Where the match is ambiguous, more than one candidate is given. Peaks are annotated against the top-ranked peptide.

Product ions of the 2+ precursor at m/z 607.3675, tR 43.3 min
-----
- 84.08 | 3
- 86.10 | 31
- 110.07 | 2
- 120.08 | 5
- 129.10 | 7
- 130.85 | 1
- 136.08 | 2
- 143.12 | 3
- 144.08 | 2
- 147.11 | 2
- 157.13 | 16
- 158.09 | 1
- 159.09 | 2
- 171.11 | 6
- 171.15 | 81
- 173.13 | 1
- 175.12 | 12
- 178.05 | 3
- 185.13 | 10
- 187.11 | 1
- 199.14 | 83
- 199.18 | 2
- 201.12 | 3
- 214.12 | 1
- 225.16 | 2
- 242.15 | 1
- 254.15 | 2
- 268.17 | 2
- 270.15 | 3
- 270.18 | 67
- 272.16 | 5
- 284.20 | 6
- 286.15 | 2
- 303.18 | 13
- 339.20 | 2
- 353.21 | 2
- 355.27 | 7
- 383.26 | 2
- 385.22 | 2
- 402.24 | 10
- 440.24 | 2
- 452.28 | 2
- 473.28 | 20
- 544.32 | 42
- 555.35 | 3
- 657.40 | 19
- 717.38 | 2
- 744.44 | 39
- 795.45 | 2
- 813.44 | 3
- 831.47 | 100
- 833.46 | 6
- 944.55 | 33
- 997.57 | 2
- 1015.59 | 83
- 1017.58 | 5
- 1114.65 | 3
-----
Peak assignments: 175.12 [y1 +R], 303.18 [y3 +GA], 402.24 [y4 +V], 473.28 [y5 +A], 544.32 [y6 +A], 657.40 [y7 +L], 744.44 [y8 +S], 831.47 [y9 +S], 944.55 [y10 +L], 1015.59 [y11 +A], 1114.65 [y12 +V], 199.14 [b2 +VV], 270.18 [b3 +A], 383.26 [b4 +L], 158.09 [y1-NH3], 286.15 [y3-NH3], 385.22 [y4-NH3], 997.57 [y11-H2O], 452.28 [b5-H2O], 171.15 [a2], 355.27 [a4], 143.12 [internal VA-CO], 157.13 [internal AL-CO], 171.11 [internal VA], 173.13 [internal LS-CO], 185.13 [internal AL], 201.12 [internal LS], 242.15 [internal AAV], 254.15 [internal ALS-H2O], 272.16 [internal ALS], 284.20 [internal VAL], 86.10 [imm(L/I)]
Best candidate: VVALSSLAAVGAR
Estimated probability: 99%
Mods: none
Monoisotopic mass: 1212.7190 Da
Mass error: +1.2 ppm
Cleavages seen: 11 of 12
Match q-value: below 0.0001
Protein match: Short-chain dehydrogenase (RAM_11005, A0A9R0U7I7)

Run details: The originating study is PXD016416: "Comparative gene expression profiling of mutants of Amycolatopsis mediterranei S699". Biological source: Amycolatopsis mediterranei S699. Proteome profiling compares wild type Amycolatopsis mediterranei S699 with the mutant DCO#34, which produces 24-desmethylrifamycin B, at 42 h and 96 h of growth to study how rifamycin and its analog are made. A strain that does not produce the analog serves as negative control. Recorded for this sample: material: cells. Digestion enzyme: trypsin. Note that the instrument was Q Exactive.